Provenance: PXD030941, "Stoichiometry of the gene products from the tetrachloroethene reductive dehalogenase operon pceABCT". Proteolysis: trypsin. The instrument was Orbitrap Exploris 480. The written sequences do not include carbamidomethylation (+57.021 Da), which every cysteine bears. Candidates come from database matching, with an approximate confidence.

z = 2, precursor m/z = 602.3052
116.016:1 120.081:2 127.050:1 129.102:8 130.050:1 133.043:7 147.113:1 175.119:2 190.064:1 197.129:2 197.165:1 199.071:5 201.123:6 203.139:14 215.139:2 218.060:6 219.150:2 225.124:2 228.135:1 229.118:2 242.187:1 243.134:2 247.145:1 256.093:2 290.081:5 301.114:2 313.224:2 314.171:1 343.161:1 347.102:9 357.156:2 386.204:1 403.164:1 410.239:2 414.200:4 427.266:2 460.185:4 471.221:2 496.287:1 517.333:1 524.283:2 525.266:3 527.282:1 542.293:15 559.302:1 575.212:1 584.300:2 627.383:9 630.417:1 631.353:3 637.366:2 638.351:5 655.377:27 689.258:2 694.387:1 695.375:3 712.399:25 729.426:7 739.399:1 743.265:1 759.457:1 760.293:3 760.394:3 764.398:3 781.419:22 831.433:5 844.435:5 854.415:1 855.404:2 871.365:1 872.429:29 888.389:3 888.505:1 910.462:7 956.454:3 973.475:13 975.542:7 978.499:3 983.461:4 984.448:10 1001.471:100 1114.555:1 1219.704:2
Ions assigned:
203.139	y2 +LA
242.187	b2 +KL
313.224	b3 +A
427.266	b4 +N
542.293	b5 +D
655.377	b6 +I
712.399	b7 +G
872.429	b8 +C
1001.471	b9 +E
1114.555	b10 +L
314.171	y3-H2O
410.239	b4-NH3
524.283	b5-H2O
525.266	b5-NH3
637.366	b6-H2O
638.351	b6-NH3
694.387	b7-H2O
695.375	b7-NH3
854.415	b8-H2O
855.404	b8-NH3
983.461	b9-H2O
984.448	b9-NH3
627.383	a6
844.435	a8
973.475	a9
190.064	internal GC-CO
201.123	internal DI-CO
215.139	internal EL-CO
218.060	internal GC
225.124	internal EL-H2O
229.118	internal DI
243.134	internal EL
290.081	internal CE
301.114	internal AND
343.161	internal NDI
347.102	internal GCE
403.164	internal CEL
414.200	internal LAND
460.185	internal IGCE
133.043	imm. C(cam)
Possible peptides:
  KLANDIGCELA (prob. 99%)
Modifications: only the fixed ones; Molecular formula: C50H86N14O18S; Intensity explained: 73%; Backbone bonds with an ion: 9 of 10; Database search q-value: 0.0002; Neutral mass: 1202.596 Da; Peptide ends: one end was not made by the enzyme